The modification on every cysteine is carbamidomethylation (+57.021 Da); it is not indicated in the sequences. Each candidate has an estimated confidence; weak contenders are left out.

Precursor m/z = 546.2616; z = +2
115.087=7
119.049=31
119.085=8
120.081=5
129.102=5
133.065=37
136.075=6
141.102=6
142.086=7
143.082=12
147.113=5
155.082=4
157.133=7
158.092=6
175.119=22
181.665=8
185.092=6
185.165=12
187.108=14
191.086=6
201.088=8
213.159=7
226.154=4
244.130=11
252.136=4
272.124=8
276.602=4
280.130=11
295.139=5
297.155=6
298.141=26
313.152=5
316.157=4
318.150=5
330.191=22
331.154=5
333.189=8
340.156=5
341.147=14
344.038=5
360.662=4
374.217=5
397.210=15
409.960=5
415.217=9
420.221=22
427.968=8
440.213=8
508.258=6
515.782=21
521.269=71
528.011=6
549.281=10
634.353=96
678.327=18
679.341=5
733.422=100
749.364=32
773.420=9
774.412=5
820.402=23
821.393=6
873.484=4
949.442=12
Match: AAEAAETLCR
How sure: 99%
Next best: none close
Modifications: only the fixed ones
Calculated mass: 1090.5077 Da
Error: +0.9 ppm
Intensity explained: 19%
Cleavages seen: 6 of 9
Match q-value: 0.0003
From protein: Possible PhiRv2 prophage protein (Rv2650c, P71947)
Protein positions: 119-128
Organism: Mycobacterium tuberculosis
Order not fixed by the main ion series: T7-C9
Assignments:
115.087=7 [a2]
119.049=31 [?]
119.085=8 [?]
120.081=5 [?]
129.102=5 [?]
133.065=37 [?]
136.075=6 [?]
141.102=6 [?]
142.086=7 [?]
143.082=12 [b2]
147.113=5 [?]
155.082=4 [?]
157.133=7 [?]
158.092=6 [y1-NH3]
175.119=22 [y1]
181.665=8 [?]
185.092=6 [?]
185.165=12 [?]
187.108=14 [?]
191.086=6 [?]
201.088=8 [?]
213.159=7 [?]
226.154=4 [?]
244.130=11 [a3]
252.136=4 [?]
272.124=8 [b3]
276.602=4 [?]
280.130=11 [?]
295.139=5 [?]
297.155=6 [?]
298.141=26 [?]
313.152=5 [?]
316.157=4 [?]
318.150=5 [?]
330.191=22 [?]
331.154=5 [y5-NH3++]
333.189=8 [?]
340.156=5 [?]
341.147=14 [?]
344.038=5 [?]
360.662=4 [?]
374.217=5 [?]
397.210=15 [?]
409.960=5 [?]
415.217=9 [?]
420.221=22 [?]
427.968=8 [?]
440.213=8 [?]
508.258=6 [?]
515.782=21 [?]
521.269=71 [?]
528.011=6 [?]
549.281=10 [y4]
634.353=96 [?]
678.327=18 [y5]
679.341=5 [?]
733.422=100 [?]
749.364=32 [y6]
773.420=9 [?]
774.412=5 [?]
820.402=23 [y7]
821.393=6 [?]
873.484=4 [?]
949.442=12 [y8]

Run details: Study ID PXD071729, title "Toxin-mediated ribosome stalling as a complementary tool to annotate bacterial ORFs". The sample material stems from Mycobacterium tuberculosis H37Rv. Peptides were produced with trypsin as the protease. Mass spectrometer: Orbitrap Eclipse.